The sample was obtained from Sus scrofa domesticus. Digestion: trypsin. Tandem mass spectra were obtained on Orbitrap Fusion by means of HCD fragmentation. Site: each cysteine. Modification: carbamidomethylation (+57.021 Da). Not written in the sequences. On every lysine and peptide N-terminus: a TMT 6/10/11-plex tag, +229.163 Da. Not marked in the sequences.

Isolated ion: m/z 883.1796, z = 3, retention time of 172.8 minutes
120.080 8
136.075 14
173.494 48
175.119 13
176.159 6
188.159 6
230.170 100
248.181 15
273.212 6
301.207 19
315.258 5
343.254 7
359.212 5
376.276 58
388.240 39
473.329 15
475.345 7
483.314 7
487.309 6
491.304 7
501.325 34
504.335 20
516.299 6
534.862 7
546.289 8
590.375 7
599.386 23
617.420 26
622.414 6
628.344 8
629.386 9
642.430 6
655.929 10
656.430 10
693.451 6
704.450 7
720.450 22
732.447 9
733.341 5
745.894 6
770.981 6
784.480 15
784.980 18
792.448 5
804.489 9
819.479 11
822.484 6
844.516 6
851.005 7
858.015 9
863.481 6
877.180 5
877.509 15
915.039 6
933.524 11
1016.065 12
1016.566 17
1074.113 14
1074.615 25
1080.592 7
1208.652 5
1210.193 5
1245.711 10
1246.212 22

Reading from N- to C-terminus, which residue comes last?
Lysine (K).

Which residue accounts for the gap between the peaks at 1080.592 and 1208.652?
The separation is 128.060, consistent with glutamine (Q) at residue mass 128.059.

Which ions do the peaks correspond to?
120.08 = immonium F, 230.17 = cleaved tag, 273.21 = a1+, 301.21 = b1+, 376.28 = y1+, 388.24 = b2+, 473.33 = a3+, 483.31 = b3-H2O+, 487.31 = y2-NH3+, 501.33 = b3+, 504.34 = y2+, 534.86 = b6++, 590.38 = b7-H2O++, 599.39 = b7++, 617.42 = y3+, 655.93 = b8++, 656.43 = b8++ iso1, 693.45 = b5-H2O+, 720.45 = b9++, 732.45 = y4+, 784.48 = b10++, 784.98 = b10++ iso1, 819.48 = y5+, 858.02 = b11++, 877.18 = prec-H2O+++, 877.51 = prec-NH3+++, 915.04 = b12++, 933.52 = y6+, 1016.07 = b14++, 1016.57 = b14++ iso1, 1074.11 = y14++, 1074.62 = y14++ iso1, 1080.59 = y7+, 1208.65 = y8+

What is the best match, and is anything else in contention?
ASIPLKELEQFNSDIQK
Match confidence: confident